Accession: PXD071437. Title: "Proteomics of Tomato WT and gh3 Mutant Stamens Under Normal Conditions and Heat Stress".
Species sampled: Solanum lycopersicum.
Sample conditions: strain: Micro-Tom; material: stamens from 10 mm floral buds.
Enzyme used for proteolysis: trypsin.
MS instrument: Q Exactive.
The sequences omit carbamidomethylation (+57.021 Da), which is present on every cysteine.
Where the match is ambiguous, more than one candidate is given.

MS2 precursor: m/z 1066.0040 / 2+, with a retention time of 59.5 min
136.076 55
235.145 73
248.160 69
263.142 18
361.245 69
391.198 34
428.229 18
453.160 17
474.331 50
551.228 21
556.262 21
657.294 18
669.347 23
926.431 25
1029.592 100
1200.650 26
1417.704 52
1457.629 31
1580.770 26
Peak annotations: 248.160 is y2, 361.245 is y3, 474.331 is y4, 1029.592 is y9, 1200.650 is y11, 1417.704 is y13, 1580.770 is y14, 263.142 is b2, 391.198 is b3, 551.228 is b4, 926.431 is y16-17^2, 235.145 is a2, 556.262 is int(PETEV), 669.347 is int(PETEVI), 136.076 is immonium Y
Candidate sequences:
* YVQCYGCGNPETEVIITK	very likely, 90%
Modifications: only the fixed ones
Elemental formula: C92H143N23O31S2
Calculated mass: 2129.9762 Da
Precursor error: +8.1 ppm
Intensity explained: 89%
Bonds covered: 9 of 17
Observed mass: 2129.993 Da
Order not fixed by the main ion series: Y1-V2, G6-C7, G8-N9, P10-V14, T17-K18